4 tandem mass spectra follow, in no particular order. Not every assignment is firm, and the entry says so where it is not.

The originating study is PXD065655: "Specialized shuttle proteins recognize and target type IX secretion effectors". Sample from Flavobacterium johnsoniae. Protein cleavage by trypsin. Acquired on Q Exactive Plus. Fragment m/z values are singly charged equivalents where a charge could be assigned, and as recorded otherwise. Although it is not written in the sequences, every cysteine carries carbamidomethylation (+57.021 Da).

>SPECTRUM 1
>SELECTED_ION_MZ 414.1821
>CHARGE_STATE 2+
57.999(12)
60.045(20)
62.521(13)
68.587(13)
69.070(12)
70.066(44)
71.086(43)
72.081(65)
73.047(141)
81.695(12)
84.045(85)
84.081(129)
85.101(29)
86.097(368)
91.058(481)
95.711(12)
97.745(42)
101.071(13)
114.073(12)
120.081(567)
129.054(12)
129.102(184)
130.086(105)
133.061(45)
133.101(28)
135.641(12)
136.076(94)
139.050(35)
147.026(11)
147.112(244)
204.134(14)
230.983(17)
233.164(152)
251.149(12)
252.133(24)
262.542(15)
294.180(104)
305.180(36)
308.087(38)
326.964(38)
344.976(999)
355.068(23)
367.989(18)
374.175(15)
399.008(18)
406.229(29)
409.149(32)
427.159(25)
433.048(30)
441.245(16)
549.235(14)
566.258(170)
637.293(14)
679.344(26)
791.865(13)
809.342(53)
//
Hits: unknown
Measured neutral mass: 826.350 Da

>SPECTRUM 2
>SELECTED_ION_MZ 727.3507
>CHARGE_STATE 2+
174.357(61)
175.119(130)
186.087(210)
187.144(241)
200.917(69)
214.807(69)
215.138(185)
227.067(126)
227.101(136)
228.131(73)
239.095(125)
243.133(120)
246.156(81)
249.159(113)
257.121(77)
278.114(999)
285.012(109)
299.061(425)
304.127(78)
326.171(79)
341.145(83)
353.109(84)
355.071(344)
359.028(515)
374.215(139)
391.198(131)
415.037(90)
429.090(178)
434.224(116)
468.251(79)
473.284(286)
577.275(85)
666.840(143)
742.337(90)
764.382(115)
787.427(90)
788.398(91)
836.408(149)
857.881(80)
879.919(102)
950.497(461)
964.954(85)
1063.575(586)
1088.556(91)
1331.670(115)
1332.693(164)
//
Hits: unassigned
Measured neutral mass: 1452.687 Da

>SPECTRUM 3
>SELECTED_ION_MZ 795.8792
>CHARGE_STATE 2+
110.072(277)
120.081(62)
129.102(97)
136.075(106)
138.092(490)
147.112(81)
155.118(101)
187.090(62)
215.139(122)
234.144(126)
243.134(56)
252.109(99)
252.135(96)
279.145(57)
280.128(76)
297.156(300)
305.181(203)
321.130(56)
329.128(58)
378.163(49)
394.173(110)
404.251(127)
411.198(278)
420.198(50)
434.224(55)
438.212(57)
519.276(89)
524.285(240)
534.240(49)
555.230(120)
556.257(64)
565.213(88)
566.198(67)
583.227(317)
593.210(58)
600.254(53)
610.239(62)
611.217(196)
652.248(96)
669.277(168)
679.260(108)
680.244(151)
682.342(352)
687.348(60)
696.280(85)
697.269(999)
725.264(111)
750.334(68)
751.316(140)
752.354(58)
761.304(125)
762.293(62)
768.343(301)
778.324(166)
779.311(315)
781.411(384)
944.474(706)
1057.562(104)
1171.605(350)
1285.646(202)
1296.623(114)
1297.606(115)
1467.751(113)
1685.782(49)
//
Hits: no confident match
Measured neutral mass: 1589.744 Da

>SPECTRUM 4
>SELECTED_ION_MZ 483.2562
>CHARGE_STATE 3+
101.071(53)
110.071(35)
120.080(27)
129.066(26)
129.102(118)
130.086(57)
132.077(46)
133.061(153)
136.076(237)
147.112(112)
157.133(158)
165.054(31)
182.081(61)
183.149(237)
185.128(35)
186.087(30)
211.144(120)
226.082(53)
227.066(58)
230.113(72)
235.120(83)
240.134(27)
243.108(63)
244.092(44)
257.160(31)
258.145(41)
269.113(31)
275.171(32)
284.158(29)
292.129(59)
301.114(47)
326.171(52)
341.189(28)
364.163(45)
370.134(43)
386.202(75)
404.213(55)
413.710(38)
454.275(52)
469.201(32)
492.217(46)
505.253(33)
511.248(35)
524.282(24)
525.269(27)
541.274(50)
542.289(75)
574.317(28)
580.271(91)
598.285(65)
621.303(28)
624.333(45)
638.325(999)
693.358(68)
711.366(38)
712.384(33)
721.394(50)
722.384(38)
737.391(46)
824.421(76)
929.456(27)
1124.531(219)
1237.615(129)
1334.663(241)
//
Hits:
1) ISQTIHSNIYSGK, toss-up
Measured neutral mass: 1446.747 Da
Assigned peaks: 147.112 is y1 | 284.158 is y5++ | 341.189 is y6++ | 624.333 is y11++ | 1334.663 is y12 | 129.102 is y1-H2O | 130.086 is y1-NH3 | 101.071 is imm Q | 110.071 is imm H | 136.076 is imm Y